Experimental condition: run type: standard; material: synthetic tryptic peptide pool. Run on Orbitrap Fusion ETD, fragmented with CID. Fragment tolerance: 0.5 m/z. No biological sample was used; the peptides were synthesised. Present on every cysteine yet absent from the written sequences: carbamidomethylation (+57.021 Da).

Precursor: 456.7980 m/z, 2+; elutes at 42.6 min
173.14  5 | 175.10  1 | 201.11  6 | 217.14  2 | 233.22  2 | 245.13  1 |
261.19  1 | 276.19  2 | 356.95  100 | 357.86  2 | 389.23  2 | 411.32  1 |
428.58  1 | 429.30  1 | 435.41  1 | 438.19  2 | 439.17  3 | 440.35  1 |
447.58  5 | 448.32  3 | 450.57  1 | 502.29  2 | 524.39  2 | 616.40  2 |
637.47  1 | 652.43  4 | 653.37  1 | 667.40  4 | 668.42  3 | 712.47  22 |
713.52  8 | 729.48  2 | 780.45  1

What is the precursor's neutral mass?
Taking the proton mass 1.00728 off the m/z and then multiplying by 2 gives 911.581 Da.

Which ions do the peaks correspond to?
y6++: 356.95
y6+: 712.47
y6+ isotope: 713.52
b2+: 201.11
a2+: 173.14
y3+: 389.23

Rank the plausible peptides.
SLPILLTR (good, 95%)